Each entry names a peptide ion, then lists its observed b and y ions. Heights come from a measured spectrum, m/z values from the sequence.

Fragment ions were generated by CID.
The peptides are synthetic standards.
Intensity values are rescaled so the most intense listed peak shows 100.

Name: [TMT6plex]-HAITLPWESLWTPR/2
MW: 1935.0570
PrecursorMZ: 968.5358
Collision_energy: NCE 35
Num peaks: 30
367.229 21 b(1)
373.219 1 y(3)
438.266 31 b(2)
551.350 30 b(3)
559.299 3 y(4)
589.332 1 b(8)++
632.848 3 b(9)++
652.398 31 b(4)
672.383 2 y(5)
693.364 1 y(11)++
759.415 23 y(6)
765.482 40 b(5)
782.430 2 b(11)++
832.954 2 b(12)++
862.535 2 b(6)
881.480 1 b(13)++
888.457 5 y(7)
1048.614 3 b(7)
1074.537 4 y(8)
1171.589 100 y(9)
1177.657 11 b(8)
1264.689 2 b(9)
1284.674 20 y(10)
1377.773 3 b(10)
1385.721 46 y(11)
1498.805 24 y(12)
1563.852 3 b(11)
1569.842 29 y(13)
1664.900 2 b(12)
1761.953 2 b(13)

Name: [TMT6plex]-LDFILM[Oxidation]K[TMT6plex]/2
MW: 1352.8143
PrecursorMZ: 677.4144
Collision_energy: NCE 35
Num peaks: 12
343.254 18 b(1)
376.276 18 y(1)
458.281 100 b(2)
523.311 6 y(2)
605.350 24 b(3)
636.395 24 y(3)
718.434 35 b(4)
749.479 12 y(4)
831.518 29 b(5)
896.548 47 y(5)
978.553 6 b(6)
1011.575 18 y(6)

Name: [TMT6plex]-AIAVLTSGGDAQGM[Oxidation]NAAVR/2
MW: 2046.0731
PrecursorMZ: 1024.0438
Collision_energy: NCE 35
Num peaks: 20
301.207 11 b(1)
414.291 44 b(2)
485.328 78 b(3)
584.397 100 b(4)
697.481 89 b(5)
734.361 11 y(7)
798.529 67 b(6)
885.561 22 b(7)
933.457 78 y(9)
942.582 11 b(8)
1105.505 11 y(11)
1114.631 89 b(10)
1162.527 33 y(12)
1185.668 44 b(11)
1249.559 33 y(13)
1313.726 22 b(12)
1350.607 44 y(14)
1463.691 33 y(15)
1562.759 11 y(16)
1633.796 11 y(17)

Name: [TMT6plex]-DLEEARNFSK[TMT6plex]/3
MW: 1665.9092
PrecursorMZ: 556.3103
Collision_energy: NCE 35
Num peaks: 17
345.197 6 b(1)
376.276 5 y(1)
440.764 1 y(5)++
458.281 5 b(2)
463.308 10 y(2)
472.256 8 b(6)++
476.282 100 y(6)++
529.277 3 b(7)++
540.804 8 y(7)++
587.324 13 b(3)
605.325 2 y(8)++
610.376 6 y(3)
646.328 2 b(9)++
661.867 10 y(9)++
716.366 35 b(4)
724.419 8 y(4)
787.404 3 b(5)

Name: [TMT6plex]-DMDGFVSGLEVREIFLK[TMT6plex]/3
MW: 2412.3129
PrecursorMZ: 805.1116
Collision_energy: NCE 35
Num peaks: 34
345.197 8 b(1)
376.276 13 y(1)
476.238 3 b(2)
489.360 10 y(2)
517.832 2 y(6)++
567.366 31 y(7)++
591.265 43 b(3)
631.887 2 y(8)++
636.428 15 y(3)
648.286 4 b(4)
688.429 1 y(9)++
716.940 2 y(10)++
749.512 10 y(4)
760.456 5 y(11)++
768.390 10 b(12)++
795.354 5 b(5)
809.990 4 y(12)++
832.911 6 b(13)++
878.555 11 y(5)
883.524 3 y(13)++
889.453 5 b(14)++
894.423 11 b(6)
912.035 100 y(14)++
962.987 6 b(15)++
969.549 9 y(15)++
981.455 4 b(7)
1019.529 12 b(16)++
1035.069 22 y(16)++
1038.476 6 b(8)
1133.724 2 y(7)
1151.560 5 b(9)
1262.767 1 y(8)
1280.603 13 b(10)
1379.671 1 b(11)

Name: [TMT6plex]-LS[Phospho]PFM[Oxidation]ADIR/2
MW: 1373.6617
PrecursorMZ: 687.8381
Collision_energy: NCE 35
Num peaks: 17
288.203 95 y(2)
343.254 9 b(1)
384.689 2 y(6)++
403.230 2 y(3)
474.267 3 y(4)
510.253 16 b(2)
516.715 1 y(8)++
607.305 100 b(3)
621.302 4 y(5)
754.374 3 b(4)
768.371 1 y(6)
865.424 66 y(7)
901.409 5 b(5)
972.446 4 b(6)
1032.422 4 y(8)
1087.473 76 b(7)
1200.557 4 b(8)

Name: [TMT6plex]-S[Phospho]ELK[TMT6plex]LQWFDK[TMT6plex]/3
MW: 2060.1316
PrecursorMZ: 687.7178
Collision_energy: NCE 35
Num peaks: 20
376.276 53 y(1)
397.169 7 b(1)
412.729 1 y(4)++
476.758 1 y(5)++
491.303 16 y(2)
498.780 39 b(4)++
526.211 5 b(2)
555.322 30 b(5)++
619.352 59 b(6)++
638.371 100 y(3)
639.295 45 b(3)
711.929 33 y(7)++
768.471 26 y(8)++
785.925 20 b(8)++
824.450 42 y(4)
832.992 29 y(9)++
843.439 43 b(9)++
952.509 22 y(5)
1065.593 12 y(6)
1237.696 1 b(6)

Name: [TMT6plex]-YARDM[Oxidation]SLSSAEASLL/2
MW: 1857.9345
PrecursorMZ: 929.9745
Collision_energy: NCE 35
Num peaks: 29
393.234 4 b(1)
464.271 3 b(2)
541.779 3 b(7)++
585.295 4 b(8)++
603.335 1 y(6)
620.372 3 b(3)
628.811 6 b(9)++
664.329 11 b(10)++
698.343 1 y(13)++
728.851 86 b(11)++
733.861 3 y(14)++
735.399 35 b(4)
764.369 82 b(12)++
777.399 6 y(8)
807.885 100 b(13)++
864.427 52 b(14)++
882.434 6 b(5)
890.483 3 y(9)
969.466 1 b(6)
1082.550 8 b(7)
1124.550 3 y(11)
1169.582 6 b(8)
1256.614 4 b(9)
1327.651 7 b(10)
1395.678 1 y(13)
1456.694 6 b(11)
1466.716 4 y(14)
1527.731 4 b(12)
1614.763 3 b(13)